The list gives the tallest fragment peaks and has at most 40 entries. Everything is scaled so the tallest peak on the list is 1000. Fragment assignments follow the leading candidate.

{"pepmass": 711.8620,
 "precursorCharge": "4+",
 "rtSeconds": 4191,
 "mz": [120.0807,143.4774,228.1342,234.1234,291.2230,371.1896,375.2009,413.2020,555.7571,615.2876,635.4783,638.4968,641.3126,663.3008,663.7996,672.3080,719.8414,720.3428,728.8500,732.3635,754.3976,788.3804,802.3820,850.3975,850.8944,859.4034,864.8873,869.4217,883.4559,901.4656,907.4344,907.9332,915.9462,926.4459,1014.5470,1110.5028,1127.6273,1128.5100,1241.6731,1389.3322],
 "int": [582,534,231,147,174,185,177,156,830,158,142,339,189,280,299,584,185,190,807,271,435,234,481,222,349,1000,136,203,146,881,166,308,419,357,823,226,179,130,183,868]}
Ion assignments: 120.0807 -> imm(F); 228.1342 -> int. IN; 375.2009 -> int. INF; 413.2020 -> b4+; 555.7571 -> y10-H2O++; 615.2876 -> y11++; 641.3126 -> int. PSDLLD; 663.3008 -> y12-H2O++; 663.7996 -> y12-NH3++; 672.3080 -> y12++; 719.8414 -> y13-H2O++; 720.3428 -> y13-NH3++; 728.8500 -> y13++; 732.3635 -> y7+; 754.3976 -> b7+; 802.3820 -> y14++; 850.3975 -> y15-H2O++; 850.8944 -> y15-NH3++; 859.4034 -> y15++; 869.4217 -> y8+; 883.4559 -> b8-H2O+; 901.4656 -> b8+; 907.4344 -> y16-NH3++; 907.9332 -> y16-NH3++ 13C; 915.9462 -> y16++; 926.4459 -> y9+; 1014.5470 -> b9+; 1110.5028 -> y10-H2O+; 1127.6273 -> b10+; 1128.5100 -> y10+; 1241.6731 -> b11+
Ranked matches:
- LPSDLLDFIINFINTW[+15.9949]GHSDNVAAR [probable]
PTMs: oxidation on W16 | Molecular formula: C129H194N34O39 | Theoretical neutral mass: 2843.4242 Da | Error: -1.9 ppm | Explained intensity: 81% | Backbone bonds with an ion: 13 of 24 | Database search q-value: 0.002 | Protein: Condensin complex subunit capg-1 (capg-1, G5EFJ4) | Species: Caenorhabditis elegans | Neutral mass: 2843.419 Da | Order taken from the database: L1-D4, L5-D7, S19-R25

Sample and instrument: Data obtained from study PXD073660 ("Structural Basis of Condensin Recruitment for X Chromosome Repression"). Organism of origin: Caenorhabditis elegans. Recorded for this sample: treatment: BS3 cross-linking; dose: 0.5 mM BS3; extract: in-gel trypsin digest of cross-linked bands. Digestion protease: trypsin. The experiment used Orbitrap Ascend as its mass spectrometer.